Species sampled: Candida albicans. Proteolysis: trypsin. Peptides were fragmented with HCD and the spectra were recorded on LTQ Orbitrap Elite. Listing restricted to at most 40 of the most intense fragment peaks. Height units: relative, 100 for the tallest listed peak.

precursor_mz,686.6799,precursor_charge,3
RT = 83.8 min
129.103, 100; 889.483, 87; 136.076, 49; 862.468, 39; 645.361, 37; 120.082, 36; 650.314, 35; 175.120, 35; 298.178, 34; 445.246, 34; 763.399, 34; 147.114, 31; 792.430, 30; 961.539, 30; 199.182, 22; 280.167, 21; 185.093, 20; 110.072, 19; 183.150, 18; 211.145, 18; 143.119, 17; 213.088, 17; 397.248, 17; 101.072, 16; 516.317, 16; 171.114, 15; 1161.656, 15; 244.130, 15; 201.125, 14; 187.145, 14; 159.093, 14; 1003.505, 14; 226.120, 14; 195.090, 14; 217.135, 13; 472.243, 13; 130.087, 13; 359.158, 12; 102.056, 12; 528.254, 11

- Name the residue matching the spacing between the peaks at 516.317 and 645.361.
  The difference is 129.044, which corresponds to glutamate (E), residue mass 129.043.

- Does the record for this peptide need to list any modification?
  No, none to report.

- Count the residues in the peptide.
  Residue count: 17.

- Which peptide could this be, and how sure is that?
  KDDIKPDENNPFEEIVR
P(correct): 0.99
Close rivals: none close

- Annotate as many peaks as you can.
  175.120: y1
516.317: y4
645.361: y5
792.430: y6
889.483: y7
445.246: y7²⁺
244.130: b2
359.158: b3
472.243: b4
528.254: b9²⁺
226.120: b2-H2O
102.056: immonium E
120.082: immonium F
Probably mixed in: LPSIVVIGSQSSGK (2+, m/z 686.40): y1 147.114, b2 211.145, b3 298.178, y7 650.314, y8 763.399, y9 862.468, y10 961.539, y12 1161.656